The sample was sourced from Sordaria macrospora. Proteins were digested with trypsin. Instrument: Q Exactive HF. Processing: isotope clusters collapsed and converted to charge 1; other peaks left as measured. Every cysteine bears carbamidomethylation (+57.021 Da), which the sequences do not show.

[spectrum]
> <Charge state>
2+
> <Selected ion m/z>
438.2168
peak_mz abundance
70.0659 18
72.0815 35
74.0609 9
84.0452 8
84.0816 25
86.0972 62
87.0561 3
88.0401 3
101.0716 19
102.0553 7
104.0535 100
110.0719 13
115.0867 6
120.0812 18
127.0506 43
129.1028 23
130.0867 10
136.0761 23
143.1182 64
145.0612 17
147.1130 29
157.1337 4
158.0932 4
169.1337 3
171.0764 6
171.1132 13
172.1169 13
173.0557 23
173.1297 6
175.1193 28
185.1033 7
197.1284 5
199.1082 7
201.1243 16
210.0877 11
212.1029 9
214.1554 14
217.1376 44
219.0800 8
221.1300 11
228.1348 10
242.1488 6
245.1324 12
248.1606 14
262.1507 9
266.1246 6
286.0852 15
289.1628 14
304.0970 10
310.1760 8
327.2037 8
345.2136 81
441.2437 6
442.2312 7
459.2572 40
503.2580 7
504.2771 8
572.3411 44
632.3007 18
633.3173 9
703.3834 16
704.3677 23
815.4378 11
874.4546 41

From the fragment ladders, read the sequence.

The neutral mass of the precursor (m/z 438.2168, 2+) is 874.419 Da.

y series from the C-terminal end, starting value H2O + H+ (19.018):
y1 147.1130: +128.0952 = K
y2 248.1606: +101.0476 = T
y3 345.2136: +97.0530 = P
y4 459.2572: +114.0436 = N
y5 572.3411: +113.0839 = L/I
y6 703.3834: +131.0423 = M
Delta (MH+ - last y): 172.04 = perhaps D + G (order unknown)

b series | from N-terminus | start H+ (1.007):
b2 173.0557: +172.0484 = perhaps D + G (order unknown)
b3 304.0970: +131.0413 = M

Putting the steps together: <gap 172.0484>MLNPTK. This is not a full sequence. Mass does not tell L from I, so L stands for either.

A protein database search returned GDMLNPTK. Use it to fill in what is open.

- GD: calculated 172.048, observed 172.0484
The peptide's calculated mass is 874.422 Da.

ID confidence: 99%
Assigned peaks:
104.0535: immonium M
345.2136: y3
86.0972: immonium L/I
572.3411: y5
217.1376: int. ML-CO
459.2572: y4
147.1130: y1
84.0816: immonium K-NH3
129.1028: y1-H2O
173.0557: b2
70.0659: immonium P
145.0612: a2
703.3834: y6
286.0852: b3-H2O
248.1606: y2
171.1132: int. PT-CO
245.1324: int. ML
221.1300: y4-H2O++
130.0867: y1-NH3
304.0970: b3
228.1348: int. LN
212.1029: int. NP
74.0609: immonium T
327.2037: y3-H2O
199.1082: int. PT
442.2312: y4-NH3
441.2437: y4-H2O
88.0401: immonium D
87.0561: immonium N